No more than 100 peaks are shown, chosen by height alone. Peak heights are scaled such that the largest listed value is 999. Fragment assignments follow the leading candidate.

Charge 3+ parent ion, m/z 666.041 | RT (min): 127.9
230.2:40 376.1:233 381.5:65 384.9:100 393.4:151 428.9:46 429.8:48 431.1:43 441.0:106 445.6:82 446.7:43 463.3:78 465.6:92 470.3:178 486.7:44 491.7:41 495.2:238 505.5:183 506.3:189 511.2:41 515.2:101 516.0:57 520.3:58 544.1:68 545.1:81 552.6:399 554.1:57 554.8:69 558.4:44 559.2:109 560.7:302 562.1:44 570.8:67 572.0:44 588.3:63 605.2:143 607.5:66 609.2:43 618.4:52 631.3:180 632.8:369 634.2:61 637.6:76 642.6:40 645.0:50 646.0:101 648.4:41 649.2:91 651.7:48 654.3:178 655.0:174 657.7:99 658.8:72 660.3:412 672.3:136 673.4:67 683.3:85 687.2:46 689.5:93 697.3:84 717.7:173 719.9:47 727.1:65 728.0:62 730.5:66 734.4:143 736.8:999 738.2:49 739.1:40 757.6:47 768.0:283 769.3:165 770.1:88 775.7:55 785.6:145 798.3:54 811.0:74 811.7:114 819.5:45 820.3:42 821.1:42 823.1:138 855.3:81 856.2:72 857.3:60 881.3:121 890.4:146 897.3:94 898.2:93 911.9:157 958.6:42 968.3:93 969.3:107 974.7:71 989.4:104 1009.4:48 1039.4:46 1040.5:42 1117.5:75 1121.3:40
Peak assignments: y6 631.3; y7²⁺ 384.9; y8 897.3; y9 968.3; y10 1039.4; y10²⁺ 520.3; y11²⁺ 570.8; y16³⁺ 560.7; b3 559.2; b4 672.3; b5 785.6; b8²⁺ 515.2; b11²⁺ 683.3; b14²⁺ 819.5; b15²⁺ 855.3; b16²⁺ 911.9; p-H2O³⁺ 660.3; b4 iso1 673.4
Best match: [TMT6plex]-SLELIATAAEHSNAAIR
Probability: 0.99
Modified residues: a TMT 6/10/11-plex tag on the N-terminus; Formula: C83[13C]4H147N24[15N]O28; Theoretical neutral mass: 1995.0952 Da; Matched intensity: 21%; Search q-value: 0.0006; Precursor neutral mass: 1995.101 Da

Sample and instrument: The study covers Homo sapiens and Mus musculus. The sample: material: hippocampus; tmt channels: Ubqln2 knockout and wild type littermates mixed; method: TMT10-plex SPS-MS3, Orbitrap Fusion; fraction: 10. The digesting enzyme was trypsin. These are CID spectra. Expect fragment mass errors of up to 0.5 m/z.